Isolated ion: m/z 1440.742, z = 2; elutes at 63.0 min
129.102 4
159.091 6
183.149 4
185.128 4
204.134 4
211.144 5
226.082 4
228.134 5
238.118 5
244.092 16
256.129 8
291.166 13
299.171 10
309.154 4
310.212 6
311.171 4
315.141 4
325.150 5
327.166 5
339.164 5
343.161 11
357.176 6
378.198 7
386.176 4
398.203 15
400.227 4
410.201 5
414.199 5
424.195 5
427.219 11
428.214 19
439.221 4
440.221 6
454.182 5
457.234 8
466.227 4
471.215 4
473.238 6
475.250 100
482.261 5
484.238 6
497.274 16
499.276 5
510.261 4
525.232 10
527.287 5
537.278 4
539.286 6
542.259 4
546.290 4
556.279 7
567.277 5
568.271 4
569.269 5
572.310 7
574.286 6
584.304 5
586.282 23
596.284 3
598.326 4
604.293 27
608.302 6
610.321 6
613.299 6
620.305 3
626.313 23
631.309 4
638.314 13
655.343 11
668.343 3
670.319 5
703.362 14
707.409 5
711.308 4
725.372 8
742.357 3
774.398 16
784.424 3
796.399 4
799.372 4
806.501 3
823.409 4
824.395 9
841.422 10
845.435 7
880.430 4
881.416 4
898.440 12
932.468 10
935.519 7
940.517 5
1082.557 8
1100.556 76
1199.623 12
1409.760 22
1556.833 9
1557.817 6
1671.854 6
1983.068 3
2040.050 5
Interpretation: ALNEVGAWGPTIDFPIVPASAAVEPSSGK (high, 99%)
Bond coverage: 22 of 28
Ions assigned:
204.134: y2
291.166: y3
378.198: y4
475.250: y5
604.293: y6
703.362: y7
774.398: y8
845.435: y9
932.468: y10
1100.556: y12
1199.623: y13
1409.760: y15
1556.833: y16
1671.854: y17
2040.050: y21
185.128: b2
299.171: b3
428.214: b4
527.287: b5
584.304: b6
655.343: b7
841.422: b8
898.440: b9
129.102: y1-H2O
586.282: y6-H2O
410.201: b4-H2O
567.277: b6-NH3
638.314: b7-NH3
823.409: b8-H2O
824.395: b8-NH3
880.430: b9-H2O
881.416: b9-NH3
183.149: int. PI-CO
211.144: int. PI
226.082: int. NE-H2O
228.134: int. LN
238.118: int. GPT-H2O
244.092: int. NE
256.129: int. GPT
310.212: int. PIV
325.150: int. NEV-H2O
327.166: int. PASA
339.164: int. LNE-H2O
343.161: int. NEV
357.176: int. LNE
398.203: int. PASAA
427.219: int. PTID
473.238: int. IDFP
497.274: int. PASAAV
574.286: int. PTIDF
159.091: imm. W

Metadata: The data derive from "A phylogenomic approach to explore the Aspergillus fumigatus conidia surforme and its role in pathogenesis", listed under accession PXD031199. The peptides come from proteins digested with trypsin. The data come from Q Exactive HF.